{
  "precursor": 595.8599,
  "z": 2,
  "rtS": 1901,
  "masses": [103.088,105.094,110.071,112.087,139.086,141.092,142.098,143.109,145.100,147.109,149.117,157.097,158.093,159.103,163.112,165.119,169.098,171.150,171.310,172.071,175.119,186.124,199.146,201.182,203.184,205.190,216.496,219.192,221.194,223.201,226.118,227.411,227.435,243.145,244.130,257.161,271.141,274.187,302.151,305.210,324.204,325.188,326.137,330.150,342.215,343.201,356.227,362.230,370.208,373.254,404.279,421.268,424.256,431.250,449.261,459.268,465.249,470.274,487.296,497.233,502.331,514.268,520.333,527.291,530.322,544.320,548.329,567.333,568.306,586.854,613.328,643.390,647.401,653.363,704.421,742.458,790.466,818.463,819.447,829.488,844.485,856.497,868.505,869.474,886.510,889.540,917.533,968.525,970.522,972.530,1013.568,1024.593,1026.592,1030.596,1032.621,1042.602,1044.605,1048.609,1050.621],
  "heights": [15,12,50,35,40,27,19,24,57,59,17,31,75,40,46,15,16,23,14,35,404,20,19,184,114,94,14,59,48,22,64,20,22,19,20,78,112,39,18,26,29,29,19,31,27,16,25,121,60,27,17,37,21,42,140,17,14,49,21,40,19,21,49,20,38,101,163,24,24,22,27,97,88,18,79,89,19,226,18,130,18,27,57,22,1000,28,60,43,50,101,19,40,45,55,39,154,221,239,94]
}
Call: (itraq8)-GSVVGNVVR (prob. 99%)
PTMs: an iTRAQ 8-plex tag on the N-terminus | Molecular formula: C44[13C]7H91N16[15N]O15 | Precursor error: -2.8 ppm | Cleavages seen: 8 of 8 | Observed mass: 1189.705 Da
Fragment matches:
- 112.09: imm R-NH3
- 158.09: y1-NH3
- 175.12: y1
- 257.16: y2-NH3
- 271.14: internal VGN
- 274.19: y2
- 305.21: tag ion
- 356.23: y3-NH3
- 362.23: b1
- 370.21: internal VVGN
- 373.25: y3
- 421.27: a2
- 431.25: b2-H2O
- 449.26: b2
- 470.27: y4-NH3
- 487.30: y4
- 520.33: a3
- 527.29: y5-NH3
- 530.32: b3-H2O
- 544.32: y5
- 548.33: b3
- 586.85: parent-H2O^2+
- 643.39: y6
- 647.40: b4
- 704.42: b5
- 742.46: y7
- 790.47: a6
- 818.46: b6
- 829.49: y8
- 889.54: a7
- 917.53: b7

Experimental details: Sample source (organism): Capra hircus. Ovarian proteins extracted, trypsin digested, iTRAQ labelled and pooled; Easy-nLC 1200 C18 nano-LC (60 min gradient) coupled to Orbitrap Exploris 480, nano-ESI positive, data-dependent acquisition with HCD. Sample conditions: strain: Anhui white goat; material: ovary; itraq mix: prepubertal and pubertal ovaries. The digestion used trypsin.